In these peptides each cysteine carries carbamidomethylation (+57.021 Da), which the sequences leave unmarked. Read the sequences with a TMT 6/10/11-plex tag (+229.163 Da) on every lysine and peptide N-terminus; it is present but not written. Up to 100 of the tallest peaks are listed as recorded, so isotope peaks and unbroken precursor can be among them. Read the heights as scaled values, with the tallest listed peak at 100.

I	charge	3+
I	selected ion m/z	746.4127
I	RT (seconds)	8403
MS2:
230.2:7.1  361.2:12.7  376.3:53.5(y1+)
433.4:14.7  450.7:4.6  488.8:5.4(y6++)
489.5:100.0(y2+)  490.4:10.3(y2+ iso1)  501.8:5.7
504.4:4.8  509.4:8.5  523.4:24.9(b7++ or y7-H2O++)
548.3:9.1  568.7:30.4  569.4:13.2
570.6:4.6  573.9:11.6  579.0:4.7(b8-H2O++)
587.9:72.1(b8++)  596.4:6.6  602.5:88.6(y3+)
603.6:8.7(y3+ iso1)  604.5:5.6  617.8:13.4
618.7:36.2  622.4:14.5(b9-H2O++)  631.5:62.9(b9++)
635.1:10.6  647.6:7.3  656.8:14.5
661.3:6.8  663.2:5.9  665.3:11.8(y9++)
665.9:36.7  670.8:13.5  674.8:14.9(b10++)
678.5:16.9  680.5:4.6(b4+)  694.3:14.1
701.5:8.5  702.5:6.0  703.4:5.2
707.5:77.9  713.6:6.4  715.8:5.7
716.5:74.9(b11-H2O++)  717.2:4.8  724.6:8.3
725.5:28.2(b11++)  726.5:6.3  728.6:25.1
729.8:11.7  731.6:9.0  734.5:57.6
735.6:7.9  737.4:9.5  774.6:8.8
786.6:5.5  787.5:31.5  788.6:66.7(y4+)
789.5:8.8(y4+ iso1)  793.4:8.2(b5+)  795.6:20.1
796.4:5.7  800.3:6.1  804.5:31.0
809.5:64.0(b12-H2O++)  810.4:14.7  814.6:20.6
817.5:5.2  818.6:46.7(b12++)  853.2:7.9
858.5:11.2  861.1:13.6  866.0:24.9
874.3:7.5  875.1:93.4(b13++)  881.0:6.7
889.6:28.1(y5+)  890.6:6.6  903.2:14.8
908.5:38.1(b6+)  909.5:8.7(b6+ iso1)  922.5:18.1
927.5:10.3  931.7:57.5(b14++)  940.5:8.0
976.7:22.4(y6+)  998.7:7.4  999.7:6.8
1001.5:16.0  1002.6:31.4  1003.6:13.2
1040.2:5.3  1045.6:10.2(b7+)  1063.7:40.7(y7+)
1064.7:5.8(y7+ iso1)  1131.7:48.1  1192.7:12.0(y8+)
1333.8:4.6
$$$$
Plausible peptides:
1. LYSSIDHESSTWIIK [confident]
Elemental formula: C97[13C]8H163N21[15N]2O30
Theoretical neutral mass: 2236.2145 Da
Share of listed intensity explained: 53%
Backbone bonds with an ion: 11 of 14
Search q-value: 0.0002
Measured neutral mass: 2236.216 Da
Order not fixed by the main ion series: L1-S4

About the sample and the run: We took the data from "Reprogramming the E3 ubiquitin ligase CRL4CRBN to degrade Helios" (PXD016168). This sample is of Homo sapiens origin. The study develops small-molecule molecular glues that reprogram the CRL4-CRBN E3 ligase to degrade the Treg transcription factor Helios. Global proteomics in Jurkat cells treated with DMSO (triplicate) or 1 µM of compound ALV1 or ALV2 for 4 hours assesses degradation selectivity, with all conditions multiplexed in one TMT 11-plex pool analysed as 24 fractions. Urea lysis, reduction/alkylation, methanol/chloroform precipitation, LysC/trypsin digestion, TMT 11-plex labelling, high-pH reversed-phase fractionation into 24 pooled fractions; nanoLC 190 min gradient on Orbitrap Fusion Lumos. The sample: run type: fraction series; strain: Jurkat; material: cells; health: T-cell acute lymphoblastic leukemia cell line; time: 4 hours; tmt channels: vehicle (DMSO) x3, ALV1 1 µM, ALV2 1 µM; fraction: 23. Enzymatic digestion was performed using trypsin. For these measurements the instrument was Orbitrap Fusion Lumos and fragmentation was done by CID. Fragment masses are of low resolution, good to about 0.5 m/z.